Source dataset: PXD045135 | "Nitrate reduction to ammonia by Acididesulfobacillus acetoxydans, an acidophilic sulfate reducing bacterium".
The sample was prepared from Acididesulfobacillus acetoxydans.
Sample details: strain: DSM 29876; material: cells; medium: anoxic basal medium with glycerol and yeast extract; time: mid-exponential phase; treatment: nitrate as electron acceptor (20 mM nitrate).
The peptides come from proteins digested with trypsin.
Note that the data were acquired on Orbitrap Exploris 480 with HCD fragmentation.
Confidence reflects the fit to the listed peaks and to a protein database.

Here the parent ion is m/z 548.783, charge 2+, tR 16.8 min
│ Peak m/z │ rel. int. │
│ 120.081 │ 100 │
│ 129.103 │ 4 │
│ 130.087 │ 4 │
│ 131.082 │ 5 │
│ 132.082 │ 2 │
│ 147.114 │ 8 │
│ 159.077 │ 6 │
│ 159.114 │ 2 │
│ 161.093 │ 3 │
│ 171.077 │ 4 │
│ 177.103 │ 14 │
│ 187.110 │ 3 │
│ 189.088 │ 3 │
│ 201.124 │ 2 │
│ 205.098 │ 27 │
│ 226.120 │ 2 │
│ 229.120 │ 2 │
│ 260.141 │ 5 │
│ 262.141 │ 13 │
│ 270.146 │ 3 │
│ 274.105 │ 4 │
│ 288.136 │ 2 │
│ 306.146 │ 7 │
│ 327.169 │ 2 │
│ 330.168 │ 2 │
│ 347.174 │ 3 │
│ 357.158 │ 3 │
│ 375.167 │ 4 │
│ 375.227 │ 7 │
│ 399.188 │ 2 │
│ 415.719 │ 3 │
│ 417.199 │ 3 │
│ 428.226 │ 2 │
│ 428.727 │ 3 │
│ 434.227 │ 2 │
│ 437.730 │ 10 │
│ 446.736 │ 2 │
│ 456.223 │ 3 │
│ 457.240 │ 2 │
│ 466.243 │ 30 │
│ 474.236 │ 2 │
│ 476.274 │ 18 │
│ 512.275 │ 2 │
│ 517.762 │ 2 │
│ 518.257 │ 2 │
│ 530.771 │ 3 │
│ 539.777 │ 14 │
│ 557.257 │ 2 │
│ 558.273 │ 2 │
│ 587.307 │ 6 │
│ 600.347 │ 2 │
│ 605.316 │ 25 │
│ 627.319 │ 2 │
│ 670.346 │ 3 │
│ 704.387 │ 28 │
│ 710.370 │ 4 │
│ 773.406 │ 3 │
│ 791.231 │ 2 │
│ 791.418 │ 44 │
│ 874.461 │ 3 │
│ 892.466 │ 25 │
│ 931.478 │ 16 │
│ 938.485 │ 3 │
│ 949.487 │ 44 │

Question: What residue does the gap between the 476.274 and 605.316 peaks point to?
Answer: The gap amounts to 129.042; the matching residue is glutamate (E) at residue mass 129.043.

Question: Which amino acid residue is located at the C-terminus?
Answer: It is lysine (K).

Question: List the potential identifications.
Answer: FGTSVETLDK
Estimated confidence: almost certain, 99%

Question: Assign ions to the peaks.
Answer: 120.08 imm. F, 949.49 y9, 791.42 y7, 466.24 y9-H2O²⁺, 704.39 y6, 205.10 b2, 892.47 y8, 605.32 y5, 476.27 y4, 931.48 y9-H2O, 539.78 prec-H2O²⁺, 177.10 a2, 262.14 y2, 437.73 y8-H2O²⁺, 147.11 y1, 375.23 y3, 306.15 b3, 587.31 y5-H2O, 129.10 y1-H2O, 171.08 int. TS-H2O, 130.09 y1-NH3, 375.17 b4-H2O, 417.20 int. TSVE, 773.41 y7-H2O, 189.09 int. TS, 161.09 int. TS-CO, 187.11 int. SV, 874.46 y8-H2O, 330.17 int. VET, 474.24 b5-H2O, 159.11 int. SV-CO, 446.74 y8²⁺, 229.12 int. VE, 288.14 b3-H2O, 201.12 int. VE-CO
Probable co-eluting peptide: SADIYLGETK (2+), giving 159.08 b2, 274.11 b3, 434.23 y4, 710.37 y6, 938.49 y8